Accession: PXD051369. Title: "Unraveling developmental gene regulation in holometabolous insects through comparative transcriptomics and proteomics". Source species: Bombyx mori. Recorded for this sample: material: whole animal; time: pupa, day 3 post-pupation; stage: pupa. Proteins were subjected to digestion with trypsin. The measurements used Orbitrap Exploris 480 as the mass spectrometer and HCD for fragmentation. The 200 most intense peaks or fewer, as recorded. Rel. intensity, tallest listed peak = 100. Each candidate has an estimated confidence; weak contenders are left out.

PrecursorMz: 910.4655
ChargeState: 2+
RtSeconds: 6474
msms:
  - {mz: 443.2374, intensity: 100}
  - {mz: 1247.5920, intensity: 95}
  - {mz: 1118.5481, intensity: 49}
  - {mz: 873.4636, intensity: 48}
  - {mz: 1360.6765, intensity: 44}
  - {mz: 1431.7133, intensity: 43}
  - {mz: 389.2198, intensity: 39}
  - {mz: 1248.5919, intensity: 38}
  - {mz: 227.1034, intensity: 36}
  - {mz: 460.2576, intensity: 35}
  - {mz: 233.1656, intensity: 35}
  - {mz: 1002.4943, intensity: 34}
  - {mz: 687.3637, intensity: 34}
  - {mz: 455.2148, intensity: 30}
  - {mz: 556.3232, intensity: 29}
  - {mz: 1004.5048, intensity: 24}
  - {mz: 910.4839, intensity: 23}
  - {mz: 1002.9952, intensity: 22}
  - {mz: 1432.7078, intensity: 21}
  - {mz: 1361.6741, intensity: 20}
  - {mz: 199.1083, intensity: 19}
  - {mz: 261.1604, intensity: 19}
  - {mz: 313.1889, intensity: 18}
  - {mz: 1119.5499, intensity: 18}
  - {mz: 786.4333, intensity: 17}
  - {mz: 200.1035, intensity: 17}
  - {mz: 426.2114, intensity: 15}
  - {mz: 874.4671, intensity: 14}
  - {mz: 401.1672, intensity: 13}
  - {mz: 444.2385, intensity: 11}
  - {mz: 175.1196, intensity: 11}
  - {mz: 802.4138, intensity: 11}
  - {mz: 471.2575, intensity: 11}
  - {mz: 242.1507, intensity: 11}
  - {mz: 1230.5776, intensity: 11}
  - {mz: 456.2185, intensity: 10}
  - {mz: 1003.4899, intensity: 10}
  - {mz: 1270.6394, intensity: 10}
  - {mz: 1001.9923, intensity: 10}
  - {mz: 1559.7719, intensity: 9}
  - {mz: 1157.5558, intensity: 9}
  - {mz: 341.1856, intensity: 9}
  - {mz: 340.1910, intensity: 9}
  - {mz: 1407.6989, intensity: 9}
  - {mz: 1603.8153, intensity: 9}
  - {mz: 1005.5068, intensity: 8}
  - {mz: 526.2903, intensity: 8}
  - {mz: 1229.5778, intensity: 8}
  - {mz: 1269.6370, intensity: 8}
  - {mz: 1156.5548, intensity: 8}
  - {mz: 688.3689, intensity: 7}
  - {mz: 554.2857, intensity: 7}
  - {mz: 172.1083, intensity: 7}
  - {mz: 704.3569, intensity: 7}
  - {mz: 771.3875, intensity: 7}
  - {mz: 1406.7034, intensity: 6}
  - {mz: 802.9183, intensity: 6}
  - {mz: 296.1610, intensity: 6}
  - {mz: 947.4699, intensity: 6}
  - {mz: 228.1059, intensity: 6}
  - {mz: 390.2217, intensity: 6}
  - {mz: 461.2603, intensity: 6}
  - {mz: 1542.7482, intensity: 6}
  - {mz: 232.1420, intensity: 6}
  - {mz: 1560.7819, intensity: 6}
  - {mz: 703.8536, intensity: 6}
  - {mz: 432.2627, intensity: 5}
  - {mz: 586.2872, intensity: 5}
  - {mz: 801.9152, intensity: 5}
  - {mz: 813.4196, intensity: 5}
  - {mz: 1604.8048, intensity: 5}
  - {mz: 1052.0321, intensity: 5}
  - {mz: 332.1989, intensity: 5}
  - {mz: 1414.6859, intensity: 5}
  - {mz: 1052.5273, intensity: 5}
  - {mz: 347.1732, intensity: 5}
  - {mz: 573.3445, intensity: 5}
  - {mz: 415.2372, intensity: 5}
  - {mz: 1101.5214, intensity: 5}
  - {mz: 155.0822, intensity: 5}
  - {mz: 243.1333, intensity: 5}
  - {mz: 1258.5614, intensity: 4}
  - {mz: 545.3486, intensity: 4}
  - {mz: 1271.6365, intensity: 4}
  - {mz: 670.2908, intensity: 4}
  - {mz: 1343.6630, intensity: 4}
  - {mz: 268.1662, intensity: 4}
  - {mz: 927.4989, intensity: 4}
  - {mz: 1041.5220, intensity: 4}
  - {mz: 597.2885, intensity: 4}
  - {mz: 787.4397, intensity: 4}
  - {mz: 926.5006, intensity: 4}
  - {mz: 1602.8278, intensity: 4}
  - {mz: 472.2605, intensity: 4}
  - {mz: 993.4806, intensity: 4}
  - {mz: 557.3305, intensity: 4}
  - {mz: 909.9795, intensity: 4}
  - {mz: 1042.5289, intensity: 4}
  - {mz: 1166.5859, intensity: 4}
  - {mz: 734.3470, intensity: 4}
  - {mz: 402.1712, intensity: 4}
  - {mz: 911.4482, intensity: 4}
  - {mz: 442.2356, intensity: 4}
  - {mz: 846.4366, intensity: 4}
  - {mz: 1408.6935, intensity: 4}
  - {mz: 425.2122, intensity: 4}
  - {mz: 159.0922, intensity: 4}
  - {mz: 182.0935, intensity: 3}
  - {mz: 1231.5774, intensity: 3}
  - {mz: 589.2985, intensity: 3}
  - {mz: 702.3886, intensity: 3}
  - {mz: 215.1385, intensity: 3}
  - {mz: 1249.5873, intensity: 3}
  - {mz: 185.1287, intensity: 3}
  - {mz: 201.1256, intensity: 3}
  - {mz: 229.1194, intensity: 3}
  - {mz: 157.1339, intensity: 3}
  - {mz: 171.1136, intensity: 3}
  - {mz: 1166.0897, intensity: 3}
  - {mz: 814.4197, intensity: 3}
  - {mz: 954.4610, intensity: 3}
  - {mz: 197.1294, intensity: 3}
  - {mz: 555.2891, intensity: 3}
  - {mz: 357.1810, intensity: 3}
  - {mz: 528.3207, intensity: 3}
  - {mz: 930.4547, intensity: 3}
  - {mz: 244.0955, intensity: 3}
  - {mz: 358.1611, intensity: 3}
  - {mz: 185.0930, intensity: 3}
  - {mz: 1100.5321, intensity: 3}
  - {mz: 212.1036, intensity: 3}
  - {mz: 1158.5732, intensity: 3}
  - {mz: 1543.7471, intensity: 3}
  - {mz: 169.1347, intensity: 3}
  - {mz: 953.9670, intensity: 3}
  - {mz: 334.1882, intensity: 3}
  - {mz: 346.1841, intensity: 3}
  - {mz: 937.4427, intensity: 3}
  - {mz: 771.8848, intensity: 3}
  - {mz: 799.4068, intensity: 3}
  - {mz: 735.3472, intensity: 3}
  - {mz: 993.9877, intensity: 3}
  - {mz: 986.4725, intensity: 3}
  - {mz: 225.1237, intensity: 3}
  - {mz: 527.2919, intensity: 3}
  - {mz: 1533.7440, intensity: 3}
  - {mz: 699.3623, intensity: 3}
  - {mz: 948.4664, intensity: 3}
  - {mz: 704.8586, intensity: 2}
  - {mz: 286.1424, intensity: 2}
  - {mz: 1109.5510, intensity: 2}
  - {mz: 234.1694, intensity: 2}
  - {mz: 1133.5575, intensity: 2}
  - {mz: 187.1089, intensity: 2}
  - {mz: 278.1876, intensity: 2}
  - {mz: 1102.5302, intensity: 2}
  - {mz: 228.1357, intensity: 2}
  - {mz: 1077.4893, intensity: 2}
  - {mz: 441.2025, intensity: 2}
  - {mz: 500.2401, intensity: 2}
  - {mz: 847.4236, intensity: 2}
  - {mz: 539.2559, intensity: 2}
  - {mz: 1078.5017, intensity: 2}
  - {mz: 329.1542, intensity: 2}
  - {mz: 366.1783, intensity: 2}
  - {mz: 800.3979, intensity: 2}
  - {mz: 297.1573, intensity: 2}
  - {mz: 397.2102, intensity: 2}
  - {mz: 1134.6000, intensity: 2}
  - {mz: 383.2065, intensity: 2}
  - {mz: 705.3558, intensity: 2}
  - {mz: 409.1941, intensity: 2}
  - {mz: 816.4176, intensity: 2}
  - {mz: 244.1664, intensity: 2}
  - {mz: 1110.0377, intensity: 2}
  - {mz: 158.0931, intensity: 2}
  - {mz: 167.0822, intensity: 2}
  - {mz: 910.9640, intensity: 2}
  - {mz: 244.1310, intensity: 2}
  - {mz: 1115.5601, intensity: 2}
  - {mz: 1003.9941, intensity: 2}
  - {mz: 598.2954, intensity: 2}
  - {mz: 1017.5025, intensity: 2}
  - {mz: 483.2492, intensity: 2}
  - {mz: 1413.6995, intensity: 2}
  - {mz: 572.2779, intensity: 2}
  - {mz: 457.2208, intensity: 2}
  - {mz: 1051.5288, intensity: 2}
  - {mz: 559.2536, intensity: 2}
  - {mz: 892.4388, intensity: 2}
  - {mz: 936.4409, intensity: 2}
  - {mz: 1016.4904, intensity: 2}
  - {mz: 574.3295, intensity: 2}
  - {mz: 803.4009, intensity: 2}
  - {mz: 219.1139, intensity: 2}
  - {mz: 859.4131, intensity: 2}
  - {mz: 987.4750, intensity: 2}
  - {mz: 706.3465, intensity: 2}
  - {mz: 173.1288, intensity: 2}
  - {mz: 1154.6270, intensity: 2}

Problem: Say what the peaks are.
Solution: [(157.1339, "int(AI-CO)"), (158.0931, "y(1)-NH3"), (172.1083, "int(QA-CO)"), (175.1196, "y(1)"), (185.1287, "int(AI)"), (187.1089, "int(SV)"), (200.1035, "int(QA)"), (212.1036, "int(PN)"), (215.1385, "int(IE-CO)"), (225.1237, "int(IE-H2O)"), (232.1420, "y(2)"), (233.1656, "a(2)"), (234.1694, "a(2) M+1"), (242.1507, "int(LQ)"), (243.1333, "int(IE)"), (244.0955, "int(EN)"), (261.1604, "b(2)"), (313.1889, "int(LQA)"), (329.1542, "y(3)-NH3"), (346.1841, "y(3)"), (357.1810, "int(IEN)"), (389.2198, "b(3)"), (390.2217, "b(3) M+1"), (426.2114, "y(4)-NH3"), (432.2627, "a(4)"), (443.2374, "y(4)"), (444.2385, "y(4) M+1"), (460.2576, "b(4)"), (461.2603, "b(4) M+1"), (545.3486, "a(5)"), (556.3232, "y(5)"), (557.3305, "y(5) M+1"), (573.3445, "b(5)"), (687.3637, "y(6)"), (688.3689, "y(6) M+1"), (702.3886, "b(6)"), (771.3875, "y(14)-H2O²⁺"), (771.8848, "y(14)-H2O²⁺ M+1"), (786.4333, "y(7)"), (787.4397, "y(7) M+1"), (799.4068, "b(7)-NH3"), (873.4636, "y(8)"), (874.4671, "y(8) M+1"), (947.4699, "b(8)"), (948.4664, "b(8) M+1"), (1004.5048, "y(9)"), (1005.5068, "y(9) M+1"), (1016.4904, "b(9)-H2O"), (1017.5025, "b(9)-H2O M+1"), (1100.5321, "y(10)-H2O"), (1101.5214, "y(10)-NH3"), (1102.5302, "y(10)-NH3 M+1"), (1115.5601, "b(10)-H2O"), (1118.5481, "y(10)"), (1119.5499, "y(10) M+1"), (1229.5778, "y(11)-H2O"), (1230.5776, "y(11)-H2O M+1"), (1231.5774, "y(11)-H2O M+2"), (1247.5920, "y(11)"), (1248.5919, "y(11) M+1"), (1249.5873, "y(11) M+2"), (1360.6765, "y(12)"), (1361.6741, "y(12) M+1"), (1413.6995, "y(13)-H2O"), (1414.6859, "y(13)-NH3"), (1431.7133, "y(13)"), (1432.7078, "y(13) M+1"), (1542.7482, "y(14)-NH3"), (1543.7471, "y(14)-NH3 M+1"), (1559.7719, "y(14)"), (1560.7819, "y(14) M+1")]

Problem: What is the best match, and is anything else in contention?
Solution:
1. FLQAIENMSVMLPNGR - high, 99%